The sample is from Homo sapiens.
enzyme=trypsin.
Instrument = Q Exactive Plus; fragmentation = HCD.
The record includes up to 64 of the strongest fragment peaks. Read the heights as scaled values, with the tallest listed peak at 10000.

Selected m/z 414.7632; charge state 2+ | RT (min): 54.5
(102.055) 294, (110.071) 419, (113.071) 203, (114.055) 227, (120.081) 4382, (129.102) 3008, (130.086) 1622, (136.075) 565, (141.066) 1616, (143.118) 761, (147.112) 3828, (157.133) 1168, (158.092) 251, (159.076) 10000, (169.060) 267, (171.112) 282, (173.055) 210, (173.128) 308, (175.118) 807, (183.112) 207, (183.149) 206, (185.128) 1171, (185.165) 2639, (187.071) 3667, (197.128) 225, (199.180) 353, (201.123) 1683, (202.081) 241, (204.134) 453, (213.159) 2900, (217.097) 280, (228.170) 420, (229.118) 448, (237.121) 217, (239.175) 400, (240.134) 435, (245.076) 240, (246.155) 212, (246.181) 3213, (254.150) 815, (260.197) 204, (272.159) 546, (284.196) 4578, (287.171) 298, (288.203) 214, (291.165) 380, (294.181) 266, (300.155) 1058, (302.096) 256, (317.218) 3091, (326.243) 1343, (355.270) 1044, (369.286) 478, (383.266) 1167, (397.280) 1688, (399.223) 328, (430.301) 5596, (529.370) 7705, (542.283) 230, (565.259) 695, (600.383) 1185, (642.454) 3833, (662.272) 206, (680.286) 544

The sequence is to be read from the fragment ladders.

Precursor at m/z 414.7632 and 2+, hence neutral mass 827.512 Da.

y ions in order from the C-terminus, measured from water plus a proton (19.018):
y1 147.112: +128.094 = K
y2 246.181: +99.069 = V
y3 317.218: +71.037 = A
y4 430.301: +113.083 = L/I
y5 529.370: +99.069 = V
y6 642.454: +113.084 = L/I
Beyond the last y ion, up to the whole peptide (MH+): 186.07 = tentatively W, or A + D, or E + G, order unknown

b series, N-terminal residue first, counted from a proton (1.007):
b(n) 187.071: +186.064 = tentatively W, or A + D, or E + G, order unknown
b(n) 300.155: +113.084 = L/I
b(n) 399.223: +99.068 = V

Result: <gap 186.064>LVLAVK, incomplete where a mass is shown. Any L could be I.

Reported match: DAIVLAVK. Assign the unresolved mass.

186.064 = DA (calculated 186.064)
Whole peptide: calculated 827.512 Da, measured 827.512.

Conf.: 0.99
Peak annotations: [(129.102, "y(1)-H2O"), (130.086, "y(1)-NH3"), (143.118, "int. AV-CO"), (147.112, "y(1)"), (157.133, "int. AI-CO"), (159.076, "a(2)"), (169.060, "b(2)-H2O"), (171.112, "int. AV"), (185.128, "int. AI"), (185.165, "int. IV-CO"), (187.071, "b(2)"), (213.159, "int. IV"), (228.170, "y(2)-H2O"), (246.181, "y(2)"), (272.159, "a(3)"), (284.196, "int. AIV"), (300.155, "b(3)"), (317.218, "y(3)"), (326.243, "int. IVL"), (383.266, "int. VLAV"), (397.280, "int. AIVL"), (399.223, "b(4)"), (430.301, "y(4)"), (529.370, "y(5)"), (642.454, "y(6)")]